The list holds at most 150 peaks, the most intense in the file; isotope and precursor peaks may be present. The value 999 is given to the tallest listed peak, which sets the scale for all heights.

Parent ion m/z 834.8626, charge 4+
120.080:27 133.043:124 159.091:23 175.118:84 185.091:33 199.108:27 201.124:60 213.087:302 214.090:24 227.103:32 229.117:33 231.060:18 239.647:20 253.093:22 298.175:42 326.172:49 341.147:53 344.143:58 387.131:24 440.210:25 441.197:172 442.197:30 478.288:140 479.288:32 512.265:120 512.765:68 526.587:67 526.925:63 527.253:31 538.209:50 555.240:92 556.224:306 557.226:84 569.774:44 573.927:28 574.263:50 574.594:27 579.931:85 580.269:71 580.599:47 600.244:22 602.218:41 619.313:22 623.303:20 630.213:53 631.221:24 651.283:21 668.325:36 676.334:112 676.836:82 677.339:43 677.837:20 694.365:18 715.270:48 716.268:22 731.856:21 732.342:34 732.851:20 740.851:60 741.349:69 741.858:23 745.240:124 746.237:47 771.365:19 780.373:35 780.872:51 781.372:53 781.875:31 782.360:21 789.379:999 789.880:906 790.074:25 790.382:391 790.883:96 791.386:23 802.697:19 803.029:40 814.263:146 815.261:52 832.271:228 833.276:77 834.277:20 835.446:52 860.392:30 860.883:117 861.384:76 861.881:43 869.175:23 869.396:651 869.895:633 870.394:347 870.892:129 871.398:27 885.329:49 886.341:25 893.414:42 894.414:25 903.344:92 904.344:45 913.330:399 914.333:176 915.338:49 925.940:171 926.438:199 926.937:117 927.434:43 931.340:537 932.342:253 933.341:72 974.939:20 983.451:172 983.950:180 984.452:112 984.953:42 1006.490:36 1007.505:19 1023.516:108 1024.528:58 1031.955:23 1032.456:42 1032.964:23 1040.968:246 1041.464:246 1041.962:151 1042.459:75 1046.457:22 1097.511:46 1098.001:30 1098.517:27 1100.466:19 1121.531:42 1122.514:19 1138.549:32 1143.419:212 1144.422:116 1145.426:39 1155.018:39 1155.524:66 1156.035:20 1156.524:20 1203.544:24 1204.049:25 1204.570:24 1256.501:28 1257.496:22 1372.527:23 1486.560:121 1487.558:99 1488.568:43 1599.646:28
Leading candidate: DDFDHDSVPDIDDIC(+57.02)PENVDISETDFRR (0.99)
Calculated monoisotopic mass: 3335.4161 Da
Error: +1.6 ppm
Matched intensity: 94%
Protein: Thrombospondin-1 (THBS1, P07996)
Protein positions: 932-959
Protein's organism: Homo sapiens
Precursor neutral mass: 3335.421 Da
Order not shown by the fragments: F3-H5, I21-E23, T24-D25, F26-R27
Fragment ions: 175.118 y1, 478.288 y3, 239.647 y3^2, 694.365 y5, 1023.516 y8, 512.265 y8^2, 1138.549 y9, 569.774 y9^2, 619.313 y10^2, 676.334 y11^2, 740.851 y12^2, 789.379 y13^2, 526.587 y13^3, 869.396 y14^2, 579.931 y14^3, 925.940 y15^2, 983.451 y16^2, 1040.968 y17^2, 1097.511 y18^2, 1155.018 y19^2, 1203.544 y20^2, 802.697 y20^3, 231.060 b2, 630.213 b5, 745.240 b6, 832.271 b7, 931.340 b8, 1143.419 b10, 1256.501 b11, 1486.560 b13, 1599.646 b14, 893.414 y7-NH3, 1006.490 y8-NH3, 1121.531 y9-NH3, 731.856 y12-H2O^2, 732.342 y12-NH3^2, 780.373 y13-H2O^2, 780.872 y13-NH3^2, 860.392 y14-H2O^2, 860.883 y14-NH3^2, 974.939 y16-NH3^2, 1031.955 y17-H2O^2, 1032.456 y17-NH3^2, 814.263 b7-H2O, 913.330 b8-H2O, 602.218 a5, 903.344 a8, 185.091 internal PD-CO, 199.108 internal PE-CO, 201.124 internal IS, 213.087 internal PD, 227.103 internal PE, 229.117 internal DI, 253.093 internal DH, 326.172 internal PDI, 341.147 internal PEN, 344.143 internal DID, 387.131 internal C(+57.02)PE, 440.210 internal PENV, 441.197 internal PDID, 555.240 internal PENVD, 556.224 internal PDIDD, 668.325 internal PENVDI, 120.080 F immonium, 133.043 C(cam) immonium, 214.090 internal PD 13C, 442.197 internal PDID 13C, 479.288 y3 13C, 512.765 y8^2 13C, 526.925 y13^3 13C, 557.226 internal PDIDD 13C, 580.269 y14^3 13C, 580.599 y14^3 13C2, 631.221 b5 13C, 676.836 y11^2 13C, 677.339 y11^2 13C2, 677.837 y11^2 13C3, 732.851 y12-NH3^2 13C, 741.349 y12^2 13C, 741.858 y12^2 13C2, 746.237 b6 13C, 781.372 y13-NH3^2 13C, 781.875 y13-NH3^2 13C2, 789.880 y13^2 13C, 790.382 y13^2 13C2, 790.883 y13^2 13C3, 803.029 y20^3 13C, 815.261 b7-H2O 13C, 833.276 b7 13C, 834.277 b7 13C2, 861.384 y14-NH3^2 13C, 861.881 y14-NH3^2 13C2, 869.895 y14^2 13C, 870.394 y14^2 13C2, 870.892 y14^2 13C3, 894.414 y7-NH3 13C, 904.344 a8 13C, 914.333 b8-H2O 13C, 915.338 b8-H2O 13C2, 926.438 y15^2 13C, 926.937 y15^2 13C2, 927.434 y15^2 13C3, 932.342 b8 13C, 933.341 b8 13C2, 983.950 y16^2 13C, 984.452 y16^2 13C2, 984.953 y16^2 13C3, 1024.528 y8 13C, 1032.964 y17-NH3^2 13C, 1041.464 y17^2 13C, 1041.962 y17^2 13C2, 1042.459 y17^2 13C3, 1144.422 b10 13C, 1145.426 b10 13C2, 1155.524 y19^2 13C, 1156.035 y19^2 13C2, 1204.049 y20^2 13C, 1257.496 b11 13C, 1487.558 b13 13C, 1488.568 b13 13C2

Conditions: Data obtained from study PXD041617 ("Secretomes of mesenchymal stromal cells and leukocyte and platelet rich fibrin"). The sample originates from Homo sapiens. The sample: material: L-PRF conditioned medium; extract: conditioned medium, 3 kDa ultrafiltration. The sample was digested using trypsin. Fragmentation by HCD; spectra measured on LTQ Orbitrap Elite.